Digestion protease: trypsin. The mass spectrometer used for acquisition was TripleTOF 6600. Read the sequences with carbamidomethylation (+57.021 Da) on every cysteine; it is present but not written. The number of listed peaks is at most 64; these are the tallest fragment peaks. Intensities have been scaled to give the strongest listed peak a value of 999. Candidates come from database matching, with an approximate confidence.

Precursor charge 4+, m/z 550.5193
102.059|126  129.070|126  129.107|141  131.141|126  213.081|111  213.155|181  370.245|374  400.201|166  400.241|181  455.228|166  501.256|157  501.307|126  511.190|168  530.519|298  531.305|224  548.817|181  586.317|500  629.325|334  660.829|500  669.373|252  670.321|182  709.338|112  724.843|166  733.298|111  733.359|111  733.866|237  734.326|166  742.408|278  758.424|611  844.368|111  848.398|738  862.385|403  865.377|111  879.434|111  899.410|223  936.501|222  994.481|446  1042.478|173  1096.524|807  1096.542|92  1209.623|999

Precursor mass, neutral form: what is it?
It is 2198.048 Da, since (m/z − 1.00728) × 4 gives that value.

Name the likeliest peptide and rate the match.
KLQTDM(ox)EQLCGHLQTPQR
Certainty: near certain

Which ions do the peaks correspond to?
y3 +PQR	400.241
y5 +QT	629.325
y6 +L	742.408
y8 +GH	936.501
y9 +C	1096.524
y10 +L	1209.623
y12²⁺ +EQ	733.866
b3 +KLQ	370.245
b5 +TD	586.317
b6 +M(ox)	733.359
b7 +E	862.385
y11-NH3²⁺	660.829
y12-H2O²⁺	724.843
b7-H2O	844.368
QTPQ internal	455.228

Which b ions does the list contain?
b3, b5, b6 and b7.